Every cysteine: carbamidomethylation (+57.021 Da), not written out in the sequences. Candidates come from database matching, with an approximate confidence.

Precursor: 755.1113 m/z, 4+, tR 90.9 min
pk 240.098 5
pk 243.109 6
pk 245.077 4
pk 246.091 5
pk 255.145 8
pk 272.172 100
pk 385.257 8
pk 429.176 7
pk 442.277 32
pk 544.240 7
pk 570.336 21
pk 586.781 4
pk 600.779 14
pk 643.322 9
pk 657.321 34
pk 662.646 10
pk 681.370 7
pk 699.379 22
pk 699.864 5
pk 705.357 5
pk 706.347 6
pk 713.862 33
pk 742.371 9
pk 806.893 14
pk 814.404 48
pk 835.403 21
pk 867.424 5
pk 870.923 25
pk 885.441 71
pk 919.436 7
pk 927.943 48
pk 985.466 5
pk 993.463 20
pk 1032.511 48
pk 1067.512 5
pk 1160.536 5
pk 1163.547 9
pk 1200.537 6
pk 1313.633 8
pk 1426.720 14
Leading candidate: KVMTESNHCLLIGEGANMFADEQGIPR
Probability correct: 99%
Chemical formula: C127H205N37O42S3; Error: -1.5 ppm; Bonds covered: 17 of 26; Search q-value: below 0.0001; From protein: Uncharacterized protein (NEMVEDRAFT_v1g160405, A7RM62); Location: 118-144; Taxon: Nematostella vectensis; Neutral mass: 3016.416 Da; Order not shown by the fragments: K1-C9, P26-R27
Ions assigned:
pk 240.098 5 "unknown"
pk 243.109 6 "int. GAN"
pk 245.077 4 "int. DE"
pk 246.091 5 "int. NM"
pk 255.145 8 "y2-NH3"
pk 272.172 100 "y2"
pk 385.257 8 "y3"
pk 429.176 7 "unknown"
pk 442.277 32 "y4"
pk 544.240 7 "b9(2+)"
pk 570.336 21 "y5"
pk 586.781 4 "unknown"
pk 600.779 14 "b10(2+)"
pk 643.322 9 "unknown"
pk 657.321 34 "b11(2+)"
pk 662.646 10 "b18(3+)"
pk 681.370 7 "y6-H2O"
pk 699.379 22 "y6"
pk 699.864 5 "unknown"
pk 705.357 5 "unknown"
pk 706.347 6 "unknown"
pk 713.862 33 "b12(2+)"
pk 742.371 9 "b13(2+)"
pk 806.893 14 "b14(2+)"
pk 814.404 48 "y7"
pk 835.403 21 "b15(2+)"
pk 867.424 5 "y8-H2O"
pk 870.923 25 "b16(2+)"
pk 885.441 71 "y8"
pk 919.436 7 "b17-NH3(2+)"
pk 927.943 48 "b17(2+)"
pk 985.466 5 "unknown"
pk 993.463 20 "b18(2+)"
pk 1032.511 48 "y9"
pk 1067.512 5 "unknown"
pk 1160.536 5 "unknown"
pk 1163.547 9 "y10"
pk 1200.537 6 "unknown"
pk 1313.633 8 "b11"
pk 1426.720 14 "b12"

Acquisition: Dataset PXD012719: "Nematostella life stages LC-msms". Source organism: Nematostella vectensis. Proteolytic enzyme: trypsin. MS instrument: Q Exactive | fragmentation: HCD.